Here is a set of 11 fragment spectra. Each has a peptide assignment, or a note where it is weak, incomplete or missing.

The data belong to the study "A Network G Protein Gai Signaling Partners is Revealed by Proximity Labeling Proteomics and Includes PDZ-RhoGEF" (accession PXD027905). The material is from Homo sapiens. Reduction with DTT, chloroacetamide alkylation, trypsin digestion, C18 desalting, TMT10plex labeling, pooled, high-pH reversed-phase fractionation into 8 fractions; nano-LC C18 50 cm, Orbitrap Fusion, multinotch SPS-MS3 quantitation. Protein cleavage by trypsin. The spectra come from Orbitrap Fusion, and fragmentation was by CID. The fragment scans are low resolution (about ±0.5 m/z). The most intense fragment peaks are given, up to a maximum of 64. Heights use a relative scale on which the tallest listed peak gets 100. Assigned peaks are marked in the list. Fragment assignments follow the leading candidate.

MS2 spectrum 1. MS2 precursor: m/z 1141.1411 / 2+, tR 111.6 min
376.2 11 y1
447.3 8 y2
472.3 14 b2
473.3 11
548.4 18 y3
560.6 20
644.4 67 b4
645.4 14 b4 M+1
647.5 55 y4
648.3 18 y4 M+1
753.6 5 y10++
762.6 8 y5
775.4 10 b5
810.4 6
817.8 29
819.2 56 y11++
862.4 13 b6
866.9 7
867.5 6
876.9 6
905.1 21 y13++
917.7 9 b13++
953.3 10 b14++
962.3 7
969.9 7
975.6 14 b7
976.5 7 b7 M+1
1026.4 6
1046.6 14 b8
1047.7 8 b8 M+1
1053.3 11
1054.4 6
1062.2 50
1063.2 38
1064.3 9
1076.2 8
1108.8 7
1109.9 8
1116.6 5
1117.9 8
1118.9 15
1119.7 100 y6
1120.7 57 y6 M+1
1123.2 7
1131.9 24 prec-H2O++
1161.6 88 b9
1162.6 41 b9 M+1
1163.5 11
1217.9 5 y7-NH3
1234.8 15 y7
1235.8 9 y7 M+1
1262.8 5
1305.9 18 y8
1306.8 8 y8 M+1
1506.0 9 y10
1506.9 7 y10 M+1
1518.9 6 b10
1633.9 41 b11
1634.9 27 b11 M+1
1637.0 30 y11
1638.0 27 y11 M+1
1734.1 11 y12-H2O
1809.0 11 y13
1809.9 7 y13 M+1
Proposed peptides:
1) (tmt)-LEGDMSLADK(tmt)DVTAK(tmt) with an M+1 precursor 0.99
Intensity explained: 76% | Bond coverage: 12 of 14 | Observed mass: 2280.268 Da (M+1 peak)

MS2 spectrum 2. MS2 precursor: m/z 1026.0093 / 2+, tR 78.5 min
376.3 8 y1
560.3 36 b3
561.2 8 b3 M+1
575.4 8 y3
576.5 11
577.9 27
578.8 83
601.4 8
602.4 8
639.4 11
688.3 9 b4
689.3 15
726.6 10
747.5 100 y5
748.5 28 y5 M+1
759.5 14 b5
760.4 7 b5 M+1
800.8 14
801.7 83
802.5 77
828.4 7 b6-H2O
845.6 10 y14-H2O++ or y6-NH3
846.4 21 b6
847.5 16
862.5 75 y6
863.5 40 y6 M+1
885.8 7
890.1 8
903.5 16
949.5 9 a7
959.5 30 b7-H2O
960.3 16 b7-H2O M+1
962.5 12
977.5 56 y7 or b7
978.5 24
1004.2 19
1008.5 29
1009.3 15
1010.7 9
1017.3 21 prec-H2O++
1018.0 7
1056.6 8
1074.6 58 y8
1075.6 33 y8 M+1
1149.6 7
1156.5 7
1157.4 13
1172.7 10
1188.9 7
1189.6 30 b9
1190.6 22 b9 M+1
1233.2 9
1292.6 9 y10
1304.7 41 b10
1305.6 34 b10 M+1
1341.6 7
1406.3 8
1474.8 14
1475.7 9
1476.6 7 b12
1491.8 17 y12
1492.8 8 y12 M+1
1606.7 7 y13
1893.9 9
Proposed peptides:
1) (tmt)-NTDQASMPDN(deam)TAAQK(tmt) 0.95
Intensity explained: 56% | Bond coverage: 10 of 14 | Observed mass: 2050.004 Da

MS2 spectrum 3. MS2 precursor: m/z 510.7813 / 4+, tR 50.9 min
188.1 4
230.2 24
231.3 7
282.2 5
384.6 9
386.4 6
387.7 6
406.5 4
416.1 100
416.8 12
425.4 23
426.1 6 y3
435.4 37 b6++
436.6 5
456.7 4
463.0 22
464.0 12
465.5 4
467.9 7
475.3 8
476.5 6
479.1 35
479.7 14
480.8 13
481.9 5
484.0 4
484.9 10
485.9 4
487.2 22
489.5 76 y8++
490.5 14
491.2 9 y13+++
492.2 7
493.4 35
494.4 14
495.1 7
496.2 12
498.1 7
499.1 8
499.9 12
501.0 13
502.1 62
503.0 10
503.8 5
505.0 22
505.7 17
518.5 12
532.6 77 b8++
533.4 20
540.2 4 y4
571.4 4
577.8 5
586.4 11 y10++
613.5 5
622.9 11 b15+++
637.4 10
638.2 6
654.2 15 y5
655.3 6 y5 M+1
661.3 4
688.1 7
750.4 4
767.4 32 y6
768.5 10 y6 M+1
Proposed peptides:
1) (tmt)-SRPLAN(deam)GHPILNNNHR 0.90
Intensity explained: 29% | Bond coverage: 8 of 15 | Observed mass: 2039.096 Da

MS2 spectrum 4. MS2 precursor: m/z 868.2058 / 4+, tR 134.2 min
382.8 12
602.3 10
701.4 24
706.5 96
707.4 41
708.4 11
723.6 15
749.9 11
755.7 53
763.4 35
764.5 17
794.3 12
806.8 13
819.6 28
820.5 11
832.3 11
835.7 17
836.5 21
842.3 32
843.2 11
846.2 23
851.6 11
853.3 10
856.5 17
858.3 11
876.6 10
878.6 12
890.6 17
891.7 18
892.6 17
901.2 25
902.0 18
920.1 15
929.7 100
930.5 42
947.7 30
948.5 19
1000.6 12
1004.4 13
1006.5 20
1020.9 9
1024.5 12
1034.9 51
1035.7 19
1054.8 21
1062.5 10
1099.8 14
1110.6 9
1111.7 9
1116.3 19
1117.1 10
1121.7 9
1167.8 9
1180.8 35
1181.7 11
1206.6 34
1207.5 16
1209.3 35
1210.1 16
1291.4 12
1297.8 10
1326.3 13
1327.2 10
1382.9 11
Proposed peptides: unassigned
Observed mass: 3468.794 Da

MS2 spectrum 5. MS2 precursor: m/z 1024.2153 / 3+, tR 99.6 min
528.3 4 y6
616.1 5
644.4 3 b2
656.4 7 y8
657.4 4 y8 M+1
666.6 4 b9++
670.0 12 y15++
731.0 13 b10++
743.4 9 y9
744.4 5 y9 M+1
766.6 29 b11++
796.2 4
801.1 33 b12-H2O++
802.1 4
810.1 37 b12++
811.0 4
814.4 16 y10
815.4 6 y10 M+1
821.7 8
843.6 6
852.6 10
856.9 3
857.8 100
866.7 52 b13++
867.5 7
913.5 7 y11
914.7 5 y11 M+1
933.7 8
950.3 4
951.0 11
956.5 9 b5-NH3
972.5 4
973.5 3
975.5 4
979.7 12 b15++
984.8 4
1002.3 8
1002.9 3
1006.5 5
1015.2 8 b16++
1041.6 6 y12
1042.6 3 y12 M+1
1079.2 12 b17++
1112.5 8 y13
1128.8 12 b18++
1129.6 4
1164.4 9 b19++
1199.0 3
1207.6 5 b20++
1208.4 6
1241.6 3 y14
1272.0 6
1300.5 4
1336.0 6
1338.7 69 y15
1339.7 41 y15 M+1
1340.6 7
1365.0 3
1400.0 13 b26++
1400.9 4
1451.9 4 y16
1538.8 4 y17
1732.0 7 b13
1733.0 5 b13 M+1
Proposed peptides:
1) (tmt)-GK(tmt)EAEGSLTEASLPEAQVASGAGAGAPR with an M+1 precursor 0.99
Intensity explained: 65% | Bond coverage: 15 of 27 | Observed mass: 3069.624 Da (M+1 peak)

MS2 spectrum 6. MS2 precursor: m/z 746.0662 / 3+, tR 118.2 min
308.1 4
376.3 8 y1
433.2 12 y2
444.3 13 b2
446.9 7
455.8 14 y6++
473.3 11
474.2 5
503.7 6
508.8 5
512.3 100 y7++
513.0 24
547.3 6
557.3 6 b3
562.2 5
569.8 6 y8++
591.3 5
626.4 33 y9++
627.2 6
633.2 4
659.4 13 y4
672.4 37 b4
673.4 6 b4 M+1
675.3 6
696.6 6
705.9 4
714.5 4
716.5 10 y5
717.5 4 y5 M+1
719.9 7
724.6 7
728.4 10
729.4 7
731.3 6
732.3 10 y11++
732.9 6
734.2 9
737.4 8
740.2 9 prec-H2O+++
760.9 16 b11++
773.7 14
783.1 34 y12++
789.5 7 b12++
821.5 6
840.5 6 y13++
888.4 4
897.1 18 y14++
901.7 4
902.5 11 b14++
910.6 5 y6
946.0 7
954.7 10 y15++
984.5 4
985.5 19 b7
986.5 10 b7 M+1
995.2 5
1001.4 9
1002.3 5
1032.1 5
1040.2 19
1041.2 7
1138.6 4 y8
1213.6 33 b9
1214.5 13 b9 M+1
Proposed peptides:
1) (tmt)-VDIDTPDIDIH(cam)GPEGK(tmt) 0.75
Observed mass: 2235.177 Da

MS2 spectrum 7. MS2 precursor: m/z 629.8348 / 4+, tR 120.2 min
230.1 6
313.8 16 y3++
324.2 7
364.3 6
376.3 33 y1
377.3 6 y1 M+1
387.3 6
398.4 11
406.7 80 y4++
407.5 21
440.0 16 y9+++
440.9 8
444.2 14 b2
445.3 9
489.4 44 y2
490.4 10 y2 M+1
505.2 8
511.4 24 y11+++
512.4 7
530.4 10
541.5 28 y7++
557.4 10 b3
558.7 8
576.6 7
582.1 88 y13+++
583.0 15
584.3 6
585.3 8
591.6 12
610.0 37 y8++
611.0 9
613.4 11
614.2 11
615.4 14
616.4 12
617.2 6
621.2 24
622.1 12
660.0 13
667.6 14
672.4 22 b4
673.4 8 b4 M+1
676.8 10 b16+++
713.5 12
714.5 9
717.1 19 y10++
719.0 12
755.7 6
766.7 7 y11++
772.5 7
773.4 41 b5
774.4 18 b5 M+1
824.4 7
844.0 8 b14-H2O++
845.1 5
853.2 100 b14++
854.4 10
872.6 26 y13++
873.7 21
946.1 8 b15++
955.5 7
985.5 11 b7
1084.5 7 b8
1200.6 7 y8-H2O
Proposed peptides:
1) (tmt)-VDIN(deam)TPDVDVHGPDWHLK(tmt) 0.98
Intensity explained: 65% | Bond coverage: 13 of 17 | Observed mass: 2515.310 Da

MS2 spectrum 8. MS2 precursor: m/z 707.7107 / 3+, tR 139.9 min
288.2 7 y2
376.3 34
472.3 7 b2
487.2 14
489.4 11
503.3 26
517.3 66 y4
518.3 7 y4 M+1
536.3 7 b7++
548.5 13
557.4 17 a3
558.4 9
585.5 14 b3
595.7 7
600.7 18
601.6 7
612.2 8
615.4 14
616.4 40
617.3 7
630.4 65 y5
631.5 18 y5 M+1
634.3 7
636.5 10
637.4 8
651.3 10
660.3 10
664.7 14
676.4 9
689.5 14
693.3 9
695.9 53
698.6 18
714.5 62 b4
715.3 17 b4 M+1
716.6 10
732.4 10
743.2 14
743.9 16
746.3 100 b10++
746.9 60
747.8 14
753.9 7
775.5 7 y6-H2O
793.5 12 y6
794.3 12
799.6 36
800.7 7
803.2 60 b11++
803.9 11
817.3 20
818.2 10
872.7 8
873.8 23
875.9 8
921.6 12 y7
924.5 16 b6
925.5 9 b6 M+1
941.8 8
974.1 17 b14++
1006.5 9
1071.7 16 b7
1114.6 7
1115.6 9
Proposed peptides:
1) (tmt)-QNLEPLFEQYINN(deam)LR 0.55
2) (tmt)-QNLEPLFEQYIN(deam)NLR 0.45
Observed mass: 2120.110 Da

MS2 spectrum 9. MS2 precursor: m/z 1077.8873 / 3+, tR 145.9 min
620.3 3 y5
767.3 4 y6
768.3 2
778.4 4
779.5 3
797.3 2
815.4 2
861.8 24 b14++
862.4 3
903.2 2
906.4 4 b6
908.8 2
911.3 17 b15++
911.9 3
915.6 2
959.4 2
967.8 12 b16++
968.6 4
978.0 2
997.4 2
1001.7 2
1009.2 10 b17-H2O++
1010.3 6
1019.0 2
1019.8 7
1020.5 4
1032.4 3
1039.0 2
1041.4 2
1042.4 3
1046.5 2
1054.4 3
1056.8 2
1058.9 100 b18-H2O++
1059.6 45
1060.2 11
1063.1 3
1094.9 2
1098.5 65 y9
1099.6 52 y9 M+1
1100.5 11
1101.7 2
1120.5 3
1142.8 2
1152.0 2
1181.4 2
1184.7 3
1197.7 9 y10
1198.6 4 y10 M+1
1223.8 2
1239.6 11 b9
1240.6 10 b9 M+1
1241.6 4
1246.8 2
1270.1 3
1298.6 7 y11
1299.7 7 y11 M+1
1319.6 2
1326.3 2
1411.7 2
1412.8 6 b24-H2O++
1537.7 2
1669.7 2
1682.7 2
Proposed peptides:
1) (tmt)-EIAEAYLGYPVTNAVITVPAYFN(deam)DSQR 0.65
2) (tmt)-EIAEAYLGYPVTNAVITVPAYFNDSQ(deam)R 0.15
Observed mass: 3230.640 Da

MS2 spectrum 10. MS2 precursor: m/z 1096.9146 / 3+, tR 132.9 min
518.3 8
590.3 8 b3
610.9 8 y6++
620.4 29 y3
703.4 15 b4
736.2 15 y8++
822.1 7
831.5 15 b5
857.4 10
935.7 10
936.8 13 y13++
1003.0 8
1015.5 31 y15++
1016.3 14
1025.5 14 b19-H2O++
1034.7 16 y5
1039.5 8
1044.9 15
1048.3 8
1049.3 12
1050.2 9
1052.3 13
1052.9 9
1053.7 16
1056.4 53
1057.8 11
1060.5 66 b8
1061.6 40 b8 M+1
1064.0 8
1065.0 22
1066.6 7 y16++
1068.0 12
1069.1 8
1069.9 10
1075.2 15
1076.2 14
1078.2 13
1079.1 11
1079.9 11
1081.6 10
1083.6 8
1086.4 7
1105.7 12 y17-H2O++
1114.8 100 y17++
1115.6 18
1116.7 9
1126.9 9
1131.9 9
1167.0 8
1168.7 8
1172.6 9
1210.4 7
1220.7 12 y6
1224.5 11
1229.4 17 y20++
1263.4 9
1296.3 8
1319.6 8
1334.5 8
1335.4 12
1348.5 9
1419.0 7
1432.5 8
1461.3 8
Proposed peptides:
1) (tmt)-NFVIQGGDPTGTGTGGESYWGK(tmt)PFK(tmt) with an M+1 precursor 0.99
Intensity explained: 44% | Bond coverage: 11 of 24 | Observed mass: 3287.722 Da (M+1 peak)

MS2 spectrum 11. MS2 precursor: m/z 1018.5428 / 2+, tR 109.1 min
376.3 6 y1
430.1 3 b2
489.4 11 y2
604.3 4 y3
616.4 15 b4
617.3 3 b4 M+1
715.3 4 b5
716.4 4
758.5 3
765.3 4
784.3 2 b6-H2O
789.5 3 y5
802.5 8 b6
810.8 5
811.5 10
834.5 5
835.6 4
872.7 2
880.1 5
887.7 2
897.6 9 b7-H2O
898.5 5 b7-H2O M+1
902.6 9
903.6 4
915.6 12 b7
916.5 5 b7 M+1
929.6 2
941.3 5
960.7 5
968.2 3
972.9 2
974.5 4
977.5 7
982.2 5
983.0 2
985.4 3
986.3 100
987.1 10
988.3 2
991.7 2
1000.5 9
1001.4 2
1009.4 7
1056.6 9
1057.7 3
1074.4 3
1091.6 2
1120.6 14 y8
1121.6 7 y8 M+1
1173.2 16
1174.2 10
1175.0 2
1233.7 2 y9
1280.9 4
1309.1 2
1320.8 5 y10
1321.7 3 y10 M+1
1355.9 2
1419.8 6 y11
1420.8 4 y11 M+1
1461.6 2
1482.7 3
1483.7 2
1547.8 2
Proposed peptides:
1) (tmt)-AEADVSLPSM(ox)QGDLK(tmt) with an M+1 precursor 0.98
Intensity explained: 31% | Bond coverage: 9 of 14 | Observed mass: 2035.071 Da (M+1 peak)